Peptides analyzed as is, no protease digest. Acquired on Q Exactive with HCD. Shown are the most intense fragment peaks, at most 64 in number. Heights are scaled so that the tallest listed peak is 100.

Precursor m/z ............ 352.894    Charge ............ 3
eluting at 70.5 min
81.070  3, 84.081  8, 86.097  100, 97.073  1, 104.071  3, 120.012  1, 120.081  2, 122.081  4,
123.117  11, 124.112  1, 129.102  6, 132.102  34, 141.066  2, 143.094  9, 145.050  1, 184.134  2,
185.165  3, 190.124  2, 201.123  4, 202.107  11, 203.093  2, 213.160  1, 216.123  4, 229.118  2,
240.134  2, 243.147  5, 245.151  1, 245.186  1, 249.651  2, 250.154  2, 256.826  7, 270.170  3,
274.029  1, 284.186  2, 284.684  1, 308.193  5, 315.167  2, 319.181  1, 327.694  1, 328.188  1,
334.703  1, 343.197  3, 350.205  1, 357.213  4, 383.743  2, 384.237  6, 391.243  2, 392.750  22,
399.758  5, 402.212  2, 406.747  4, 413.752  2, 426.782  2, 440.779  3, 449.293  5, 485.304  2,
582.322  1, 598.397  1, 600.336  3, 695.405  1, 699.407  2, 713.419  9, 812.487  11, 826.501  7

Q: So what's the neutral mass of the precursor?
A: The m/z less the proton mass (1.00728), all multiplied by 3, is 1055.660 Da.

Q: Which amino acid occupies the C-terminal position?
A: That is leucine or isoleucine (L/I).

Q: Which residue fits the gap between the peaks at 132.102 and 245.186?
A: The residue mass of leucine or isoleucine (L/I) is 113.084, which matches the gap of 113.084.

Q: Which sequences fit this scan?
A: KEKVDLVLL [very strong, 99%]

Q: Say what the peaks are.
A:
m/z 132.10: y1
m/z 245.19: y2
m/z 485.30: b4
m/z 600.34: b5
m/z 713.42: b6
m/z 357.21: b6++
m/z 812.49: b7
m/z 406.75: b7++
m/z 240.13: b2-H2O
m/z 582.32: b5-H2O
m/z 695.41: b6-H2O
m/z 185.17: internal LV-CO
m/z 201.12: internal DL-CO
m/z 213.16: internal LV
m/z 229.12: internal DL
m/z 328.19: internal VDL
m/z 343.20: internal KVD
m/z 84.08: Imm-K-NH3
m/z 86.10: Imm-L/I

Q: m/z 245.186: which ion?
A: The signal at m/z 245.186 corresponds to y2, namely the last 2 residues (LL), charge 1+.

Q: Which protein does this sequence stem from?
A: Electron transfer flavoprotein subunit beta (ETFB, P38117), residues 114 to 122.